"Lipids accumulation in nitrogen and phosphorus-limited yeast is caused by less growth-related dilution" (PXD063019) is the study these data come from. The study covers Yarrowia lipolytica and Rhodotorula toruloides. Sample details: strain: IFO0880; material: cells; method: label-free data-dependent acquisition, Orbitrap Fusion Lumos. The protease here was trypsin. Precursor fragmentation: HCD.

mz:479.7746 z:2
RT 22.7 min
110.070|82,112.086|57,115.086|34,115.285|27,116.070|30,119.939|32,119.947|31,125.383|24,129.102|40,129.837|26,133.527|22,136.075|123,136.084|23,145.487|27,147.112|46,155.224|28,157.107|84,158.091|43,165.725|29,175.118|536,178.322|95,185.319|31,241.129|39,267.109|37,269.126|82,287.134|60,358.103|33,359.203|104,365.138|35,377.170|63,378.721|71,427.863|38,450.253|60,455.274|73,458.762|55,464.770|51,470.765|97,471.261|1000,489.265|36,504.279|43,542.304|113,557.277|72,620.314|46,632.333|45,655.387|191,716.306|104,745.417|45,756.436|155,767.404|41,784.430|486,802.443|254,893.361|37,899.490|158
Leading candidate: RGLQSLER (99%)
PTMs: none
Elemental formula: C39H71N15O13
Calculated monoisotopic mass: 957.5356 Da
Precursor error: -1.0 ppm
Explained peaks:
- parent-NH3²⁺, 471.261
- y1, 175.118
- b7, 784.430
- y7, 802.443
- b6, 655.387
- a7, 756.436
- b5, 542.304
- parent-H2O²⁺, 470.765
- y1-H2O, 157.107
- b4, 455.274
- y2-NH3, 287.134
- immonium R-NH3, 112.086
- y6, 745.417
- y5, 632.333
- y4, 504.279
- y1-NH3, 158.091
- b7-NH3, 767.404